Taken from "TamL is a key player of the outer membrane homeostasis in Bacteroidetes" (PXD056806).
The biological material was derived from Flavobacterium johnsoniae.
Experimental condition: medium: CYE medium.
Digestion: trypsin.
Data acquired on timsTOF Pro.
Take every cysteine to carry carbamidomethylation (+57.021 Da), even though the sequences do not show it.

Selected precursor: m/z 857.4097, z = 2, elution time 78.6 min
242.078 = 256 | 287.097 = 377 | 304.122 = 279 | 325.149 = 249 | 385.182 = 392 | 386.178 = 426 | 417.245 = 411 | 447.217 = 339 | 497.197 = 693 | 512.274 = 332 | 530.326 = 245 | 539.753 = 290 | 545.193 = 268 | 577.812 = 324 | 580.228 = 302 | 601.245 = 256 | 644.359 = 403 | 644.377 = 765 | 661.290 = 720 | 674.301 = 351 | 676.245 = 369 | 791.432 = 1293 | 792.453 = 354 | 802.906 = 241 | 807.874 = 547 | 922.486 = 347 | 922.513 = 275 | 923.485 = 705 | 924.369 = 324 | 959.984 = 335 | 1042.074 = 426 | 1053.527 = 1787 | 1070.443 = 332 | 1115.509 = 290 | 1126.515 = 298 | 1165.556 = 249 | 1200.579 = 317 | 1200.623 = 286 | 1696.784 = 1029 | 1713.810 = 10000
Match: VNGNQ(+0.98)FMMFNIIER
ID confidence: 45%
Close rivals: VN(+0.98)GNQFMMFNIIER (45%); VNGN(+0.98)QFMMFNIIER (5%)
The peaks do not settle the modification site.
Protein match: Cytochrome c oxidase accessory protein FixG (SAMN05444388_105284, A0A1M5P9N8)
Protein positions: 57-70
Peak identities for the leading candidate:
242.078 = 256 = ? | 287.097 = 377 = ? | 304.122 = 279 = ? | 325.149 = 249 = ? | 385.182 = 392 = b4 | 386.178 = 426 = ? | 417.245 = 411 = y3 | 447.217 = 339 = ? | 497.197 = 693 = b5-NH3 | 512.274 = 332 = ? | 530.326 = 245 = y4 | 539.753 = 290 = ? | 545.193 = 268 = ? | 577.812 = 324 = ? | 580.228 = 302 = ? | 601.245 = 256 = ? | 644.359 = 403 = ? | 644.377 = 765 = y5 | 661.290 = 720 = b6 | 674.301 = 351 = ? | 676.245 = 369 = ? | 791.432 = 1293 = y6 | 792.453 = 354 = ? | 802.906 = 241 = ? | 807.874 = 547 = y13^2 | 922.486 = 347 = y7 | 922.513 = 275 = ? | 923.485 = 705 = ? | 924.369 = 324 = ? | 959.984 = 335 = ? | 1042.074 = 426 = ? | 1053.527 = 1787 = y8 | 1070.443 = 332 = b9 | 1115.509 = 290 = ? | 1126.515 = 298 = ? | 1165.556 = 249 = ? | 1200.579 = 317 = y9 | 1200.623 = 286 = ? | 1696.784 = 1029 = ? | 1713.810 = 10000 = p